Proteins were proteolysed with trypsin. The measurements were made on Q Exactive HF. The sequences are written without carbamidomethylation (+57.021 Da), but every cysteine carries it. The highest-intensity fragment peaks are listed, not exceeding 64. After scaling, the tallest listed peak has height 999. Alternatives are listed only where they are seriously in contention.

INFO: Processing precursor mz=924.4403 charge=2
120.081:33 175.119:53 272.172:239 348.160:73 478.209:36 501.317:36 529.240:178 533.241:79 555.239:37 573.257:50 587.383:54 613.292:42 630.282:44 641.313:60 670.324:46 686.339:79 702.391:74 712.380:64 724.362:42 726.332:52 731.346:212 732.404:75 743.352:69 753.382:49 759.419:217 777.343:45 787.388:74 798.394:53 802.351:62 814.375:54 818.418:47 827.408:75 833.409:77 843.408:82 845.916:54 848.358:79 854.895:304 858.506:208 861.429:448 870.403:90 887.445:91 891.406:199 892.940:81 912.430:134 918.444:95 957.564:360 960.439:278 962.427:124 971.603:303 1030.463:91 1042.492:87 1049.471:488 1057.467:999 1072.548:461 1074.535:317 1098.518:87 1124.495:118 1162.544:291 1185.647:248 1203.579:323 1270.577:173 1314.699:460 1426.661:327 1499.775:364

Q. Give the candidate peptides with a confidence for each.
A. TGDALDLLSANFGADDPR
Certainty: highly likely
Other candidates: nothing close

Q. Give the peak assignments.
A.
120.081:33[Imm-F] 175.119:53[y1] 272.172:239[y2] 348.160:73[?] 478.209:36[?] 501.317:36[?] 529.240:178[?] 533.241:79[?] 555.239:37[b6-H2O] 573.257:50[b6] 587.383:54[?] 613.292:42[?] 630.282:44[y6] 641.313:60[?] 670.324:46[?] 686.339:79[b7] 702.391:74[?] 712.380:64[?] 724.362:42[?] 726.332:52[?] 731.346:212[?] 732.404:75[?] 743.352:69[?] 753.382:49[?] 759.419:217[?] 777.343:45[y7] 787.388:74[?] 798.394:53[?] 802.351:62[?] 814.375:54[?] 818.418:47[?] 827.408:75[?] 833.409:77[?] 843.408:82[?] 845.916:54[?] 848.358:79[?] 854.895:304[?] 858.506:208[?] 861.429:448[?] 870.403:90[?] 887.445:91[?] 891.406:199[y8] 892.940:81[?] 912.430:134[?] 918.444:95[?] 957.564:360[?] 960.439:278[?] 962.427:124[y9] 971.603:303[?] 1030.463:91[?] 1042.492:87[?] 1049.471:488[y10] 1057.467:999[?] 1072.548:461[?] 1074.535:317[?] 1098.518:87[?] 1124.495:118[?] 1162.544:291[y11] 1185.647:248[?] 1203.579:323[?] 1270.577:173[?] 1314.699:460[?] 1426.661:327[?] 1499.775:364[?]

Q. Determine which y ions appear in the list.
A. y1, y2, y6, y7, y8, y9, y10 and y11.

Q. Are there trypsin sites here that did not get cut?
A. None present.